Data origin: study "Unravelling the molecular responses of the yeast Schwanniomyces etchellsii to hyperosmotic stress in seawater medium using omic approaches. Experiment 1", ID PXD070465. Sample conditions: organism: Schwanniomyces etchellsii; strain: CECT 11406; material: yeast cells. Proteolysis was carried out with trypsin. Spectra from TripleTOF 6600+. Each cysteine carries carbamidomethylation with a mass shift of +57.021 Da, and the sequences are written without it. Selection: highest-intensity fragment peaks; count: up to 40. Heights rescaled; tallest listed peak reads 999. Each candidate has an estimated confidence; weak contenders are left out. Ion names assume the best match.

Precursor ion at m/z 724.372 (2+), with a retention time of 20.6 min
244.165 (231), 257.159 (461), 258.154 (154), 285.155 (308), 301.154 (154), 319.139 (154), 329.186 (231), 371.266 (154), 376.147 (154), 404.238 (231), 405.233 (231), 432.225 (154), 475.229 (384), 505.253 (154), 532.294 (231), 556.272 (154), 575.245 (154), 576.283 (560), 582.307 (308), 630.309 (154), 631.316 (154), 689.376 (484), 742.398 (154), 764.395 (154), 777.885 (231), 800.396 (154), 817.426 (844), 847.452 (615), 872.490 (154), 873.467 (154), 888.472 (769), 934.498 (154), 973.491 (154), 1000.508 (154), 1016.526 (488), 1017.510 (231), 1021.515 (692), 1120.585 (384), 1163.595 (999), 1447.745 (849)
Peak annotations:
244.165 → y2
257.159 → a4
285.155 → b4
432.225 → b5
475.229 → y4
576.283 → y5
582.307 → y10(2+)
631.316 → b7
689.376 → y6
800.396 → y7-NH3
817.426 → y7
888.472 → y8
973.491 → b10
1016.526 → y9
1163.595 → y10
1447.745 → precursor
Plausible peptides:
#1 GGGLFQAQITCAPK (confidence 0.99)
Modifications: only the fixed ones | Formula: C63H102N18O19S | Monoisotopic mass: 1446.7289 Da | Matched intensity: 58% | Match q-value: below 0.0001 | Observed mass: 1446.729 Da